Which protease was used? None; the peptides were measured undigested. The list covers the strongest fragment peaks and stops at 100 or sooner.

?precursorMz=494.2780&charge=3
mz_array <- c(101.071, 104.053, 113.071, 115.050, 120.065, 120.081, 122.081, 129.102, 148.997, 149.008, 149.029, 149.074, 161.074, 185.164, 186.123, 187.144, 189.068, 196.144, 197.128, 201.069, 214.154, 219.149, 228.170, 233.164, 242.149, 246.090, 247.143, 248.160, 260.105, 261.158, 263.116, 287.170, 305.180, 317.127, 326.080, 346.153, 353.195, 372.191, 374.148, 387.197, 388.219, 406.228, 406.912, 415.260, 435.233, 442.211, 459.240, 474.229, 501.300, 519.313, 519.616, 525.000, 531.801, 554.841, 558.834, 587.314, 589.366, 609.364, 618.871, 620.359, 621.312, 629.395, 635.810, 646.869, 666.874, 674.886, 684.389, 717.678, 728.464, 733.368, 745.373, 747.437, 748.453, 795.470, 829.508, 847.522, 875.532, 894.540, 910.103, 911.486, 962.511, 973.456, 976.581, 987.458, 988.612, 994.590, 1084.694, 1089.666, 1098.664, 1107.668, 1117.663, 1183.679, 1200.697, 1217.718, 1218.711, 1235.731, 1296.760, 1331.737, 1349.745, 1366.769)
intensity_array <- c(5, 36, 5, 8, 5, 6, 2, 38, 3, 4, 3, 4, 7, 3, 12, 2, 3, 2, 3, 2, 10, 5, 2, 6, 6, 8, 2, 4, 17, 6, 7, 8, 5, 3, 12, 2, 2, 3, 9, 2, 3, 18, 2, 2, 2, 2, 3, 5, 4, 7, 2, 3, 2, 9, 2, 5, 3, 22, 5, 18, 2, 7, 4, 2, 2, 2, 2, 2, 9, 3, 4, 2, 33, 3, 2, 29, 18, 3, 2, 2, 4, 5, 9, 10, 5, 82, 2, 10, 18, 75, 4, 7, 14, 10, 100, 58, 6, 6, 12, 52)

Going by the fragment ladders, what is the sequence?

Neutral mass 1479.812 Da (precursor m/z 494.2780, 3+).

y ions read from the C-terminal end; the starting point is water plus a proton (19.018):
y1 120.065: +101.047 = T
y2 248.160: +128.095 = K
y3 305.180: +57.020 = G
y4 406.228: +101.048 = T
y5 519.313: +113.085 = L/I
y6 620.359: +101.046 = T
y7 748.453: +128.094 = K
y8 847.522: +99.069 = V
y9 994.590: +147.068 = F
y10 1107.668: +113.078 = L/I
y11 1235.731: +128.063 = Q
y12 1366.769: +131.038 = M
Gap between the last y ion and the whole peptide (MH+): 114.05 = tentatively N, or G + G

b ladder from the N-terminus, baseline proton = 1.007:
b 115.050: +114.043 = tentatively N, or G + G
b 246.090: +131.040 = M
b 374.148: +128.058 = Q
b 733.368: +359.220 = residues not identified by this step
b 962.511: +229.143 = a gap (could be K + T, in either order)

Result: {114.043}MQLFVKTLTGKT, incomplete where a mass is shown. L stands for leucine or isoleucine, which have the same mass.

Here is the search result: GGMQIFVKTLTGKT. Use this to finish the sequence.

114.043 = GG (calculated 114.043)
Peptide mass: 1479.812 Da (calculated).

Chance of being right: 99%
Annotation: imm Q = 101.071, imm M = 104.053, b2 = 115.050, y1 = 120.065, imm F = 120.081, internal-GM-CO = 161.074, internal-GK = 186.123, internal-GM = 189.068, internal-QI-CO = 214.154, internal-FV-CO = 219.149, internal-VK = 228.170, internal-IF-CO = 233.164, internal-QI = 242.149, b3 = 246.090, internal-FV = 247.143, y2 = 248.160, internal-MQ = 260.105, internal-IF = 261.158, y3-H2O = 287.170, y3 = 305.180, internal-GMQ = 317.127, a4 = 346.153, b4 = 374.148, y4-H2O = 388.219, y4 = 406.228, y8-H2O++ = 415.260, y5-H2O = 501.300, y5 = 519.313, y11-H2O++ = 609.364, y6 = 620.359, y12-H2O++ = 674.886, b7 = 733.368, y7 = 748.453, y8-H2O = 829.508, y8 = 847.522, b9 = 962.511, y9-H2O = 976.581, y9 = 994.590, y10-H2O = 1089.666, y10 = 1107.668, y11-H2O = 1217.718, y11-NH3 = 1218.711, y11 = 1235.731, y12-NH3 = 1349.745, y12 = 1366.769